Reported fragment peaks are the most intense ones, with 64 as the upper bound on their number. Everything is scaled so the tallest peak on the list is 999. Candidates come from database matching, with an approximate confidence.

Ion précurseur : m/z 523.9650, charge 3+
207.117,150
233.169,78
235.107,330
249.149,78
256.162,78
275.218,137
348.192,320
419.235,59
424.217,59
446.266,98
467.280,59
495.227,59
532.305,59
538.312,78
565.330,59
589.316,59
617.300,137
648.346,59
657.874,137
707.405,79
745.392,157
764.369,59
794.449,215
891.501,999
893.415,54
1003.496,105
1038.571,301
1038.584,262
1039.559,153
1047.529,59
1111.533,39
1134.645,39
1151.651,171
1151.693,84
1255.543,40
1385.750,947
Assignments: 235.11 -> int. AY, 256.16 -> b3, 348.19 -> int. IAY, 419.24 -> b4, 532.31 -> b5, 617.30 -> int. PSGLFD, 707.41 -> y6, 794.45 -> y7, 891.50 -> y8, 1038.57 -> y9, 1151.65 -> y10, 1385.75 -> y12
Leading candidate: AIAYLFPSGLFDKK
Confidence: very high
Other contenders: -
Mods: none; Molecular formula: C77H116N16O19; Calculated mass: 1568.8603 Da; Precursor mass error: +8.2 ppm; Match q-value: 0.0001; Order taken from the database: A1-I2, G9-K14

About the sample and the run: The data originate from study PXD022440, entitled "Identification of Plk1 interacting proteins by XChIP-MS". The biological material was derived from Xenopus laevis. Sample conditions: material: chromatin immunoprecipitate from sperm nuclei replicated in egg extract; extract: formaldehyde cross-linked chromatin immunoprecipitation, in-gel tryptic digest. The peptides result from digestion with trypsin. Measured on TripleTOF 4600.